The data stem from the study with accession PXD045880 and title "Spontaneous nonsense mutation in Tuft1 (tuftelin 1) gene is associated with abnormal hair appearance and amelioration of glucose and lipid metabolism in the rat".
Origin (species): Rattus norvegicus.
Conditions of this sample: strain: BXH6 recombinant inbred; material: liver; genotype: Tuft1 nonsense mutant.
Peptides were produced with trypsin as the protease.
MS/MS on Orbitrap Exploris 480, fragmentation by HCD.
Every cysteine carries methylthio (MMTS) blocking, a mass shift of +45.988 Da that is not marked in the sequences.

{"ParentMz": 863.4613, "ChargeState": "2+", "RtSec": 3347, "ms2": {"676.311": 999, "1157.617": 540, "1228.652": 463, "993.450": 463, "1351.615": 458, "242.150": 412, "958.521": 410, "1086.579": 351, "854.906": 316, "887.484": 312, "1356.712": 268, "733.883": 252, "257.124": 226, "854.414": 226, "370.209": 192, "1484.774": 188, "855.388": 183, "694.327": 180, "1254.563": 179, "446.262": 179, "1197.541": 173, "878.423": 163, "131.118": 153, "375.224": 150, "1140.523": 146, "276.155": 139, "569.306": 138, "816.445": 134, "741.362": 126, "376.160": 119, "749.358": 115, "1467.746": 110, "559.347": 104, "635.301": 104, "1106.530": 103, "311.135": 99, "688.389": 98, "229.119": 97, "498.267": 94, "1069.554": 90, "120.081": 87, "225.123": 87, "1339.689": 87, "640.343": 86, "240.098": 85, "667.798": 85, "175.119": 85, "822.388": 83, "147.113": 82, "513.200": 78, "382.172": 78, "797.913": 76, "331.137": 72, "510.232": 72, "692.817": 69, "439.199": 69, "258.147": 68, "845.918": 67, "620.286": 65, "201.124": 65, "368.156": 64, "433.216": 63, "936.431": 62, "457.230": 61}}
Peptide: LQQQAAQAAQELAVEK
Certainty: very strong, 99%
Molecular formula: C73H124N22O26
Error: +1.4 ppm
Intensity explained: 48%
Protein: Early endosome antigen 1 (Eea1, A0A8I6AIN6)
Location: 1143-1158
Organism: Rattus norvegicus
Neutral mass: 1724.908 Da
Fragment annotation:
147.113 → y1 +K
276.155 → y2 +E
375.224 → y3 +V
446.262 → y4 +A
559.347 → y5 +L
688.389 → y6 +E
816.445 → y7 +Q
887.484 → y8 +A
958.521 → y9 +A
1086.579 → y10 +Q
1157.617 → y11 +A
1228.652 → y12 +A
1356.712 → y13 +Q
1484.774 → y14 +Q
242.150 → b2 +LQ
370.209 → b3 +Q
498.267 → b4 +Q
569.306 → b5 +A
640.343 → b6 +A
258.147 → y2-H2O
1069.554 → y10-NH3
1339.689 → y13-NH3
1467.746 → y14-NH3
733.883 → y14-H2O++
797.913 → y15-H2O++
225.123 → b2-NH3
257.124 → internal-QQ
Another precursor seems to contribute: EVLDYIDHSVENHR, charge 2, m/z 863.41; its peaks: y1 175.119, b2 229.119, b4 457.230, y6 741.362, y7 878.423, y8 993.450, y9 1106.530